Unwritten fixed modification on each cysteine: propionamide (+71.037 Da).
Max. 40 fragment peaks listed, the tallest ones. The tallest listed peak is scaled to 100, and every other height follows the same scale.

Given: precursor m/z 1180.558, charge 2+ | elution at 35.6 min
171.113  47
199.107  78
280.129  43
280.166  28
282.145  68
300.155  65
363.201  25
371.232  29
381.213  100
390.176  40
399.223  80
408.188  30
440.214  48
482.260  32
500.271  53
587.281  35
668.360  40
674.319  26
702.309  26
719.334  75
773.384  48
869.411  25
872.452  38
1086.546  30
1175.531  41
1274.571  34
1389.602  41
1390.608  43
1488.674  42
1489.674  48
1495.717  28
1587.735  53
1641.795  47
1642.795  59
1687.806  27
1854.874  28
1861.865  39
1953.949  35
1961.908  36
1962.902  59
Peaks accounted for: y2 280.129 | y3 408.188 | y6 719.334 | y11 1274.571 | y12 1389.602 | y13 1488.674 | y14 1587.735 | y17 1961.908 | b2 199.107 | b3 300.155 | b4 399.223 | b5 500.271 | b6 674.319 | b7 773.384 | b8 872.452 | b10 1086.546 | b15 1641.795 | y3-H2O 390.176 | y6-NH3 702.309 | b3-H2O 282.145 | b4-H2O 381.213 | b5-H2O 482.260 | a2 171.113 | int PDVQ 440.214 | int PDVQF 587.281 | y12 iso1 1390.608 | y13 iso1 1489.674 | b15 iso1 1642.795 | y17 iso1 1962.902
Candidate: TPTVTCVVVDVGHDFPDVQFN, 99%
Theoretical neutral mass: 2359.1154 Da
Explained intensity: 80%
Backbone bonds with an ion: 12 of 20
Termini: one end was not made by the enzyme

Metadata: Proteolytic enzyme: trypsin. Spectra were acquired by HCD fragmentation; the instrument was Orbitrap Exploris 240.